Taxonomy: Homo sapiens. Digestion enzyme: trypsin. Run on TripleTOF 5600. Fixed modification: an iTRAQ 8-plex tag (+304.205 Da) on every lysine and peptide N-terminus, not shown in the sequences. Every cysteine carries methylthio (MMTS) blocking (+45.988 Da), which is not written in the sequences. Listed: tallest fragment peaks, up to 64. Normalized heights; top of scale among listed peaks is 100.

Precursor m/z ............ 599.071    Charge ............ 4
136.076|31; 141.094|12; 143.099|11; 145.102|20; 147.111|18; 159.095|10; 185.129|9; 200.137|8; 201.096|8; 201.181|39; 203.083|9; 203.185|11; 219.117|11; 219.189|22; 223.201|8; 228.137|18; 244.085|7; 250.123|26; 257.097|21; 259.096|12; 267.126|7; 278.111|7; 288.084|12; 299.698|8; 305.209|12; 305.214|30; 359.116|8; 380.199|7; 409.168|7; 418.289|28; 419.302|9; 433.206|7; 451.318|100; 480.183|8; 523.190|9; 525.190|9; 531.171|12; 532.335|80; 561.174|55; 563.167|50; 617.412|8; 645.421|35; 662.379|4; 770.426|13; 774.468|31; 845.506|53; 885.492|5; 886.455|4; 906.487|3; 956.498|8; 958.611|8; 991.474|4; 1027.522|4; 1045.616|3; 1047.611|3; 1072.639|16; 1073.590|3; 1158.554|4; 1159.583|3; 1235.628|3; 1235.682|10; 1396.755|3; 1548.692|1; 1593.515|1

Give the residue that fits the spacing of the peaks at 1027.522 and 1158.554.
Difference 131.032, in line with methionine (M) (residue mass 131.040).

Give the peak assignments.
ion	m/z
y1 +K	451.318
y2 2+ +F	299.698
y4 +GD	770.426
y6 +AD	956.498
y7 +A	1027.522
y8 +M	1158.554
b1 +L	418.289
b2 +N	532.335
b3 +L	645.421
b4 +E	774.468
b5 +A	845.506
b7 +IN	1072.639
b8 +Y	1235.682
internal AI	185.129
internal MA	203.083
internal NY	278.111
internal DGD	288.084
internal ADGD	359.116
Imm-Y	136.076
tag ion	305.209

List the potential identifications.
LNLEAINYMAADGDFK
Chance of being right: 99%

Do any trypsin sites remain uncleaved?
No missed cleavages.

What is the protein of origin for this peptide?
Galectin-1 (LGALS1, P09382), residues 113 to 128.

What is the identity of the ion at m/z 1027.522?
Assignment for m/z 1027.522: y7, i.e. the last 7 residues (AADGDFK), charge 1+.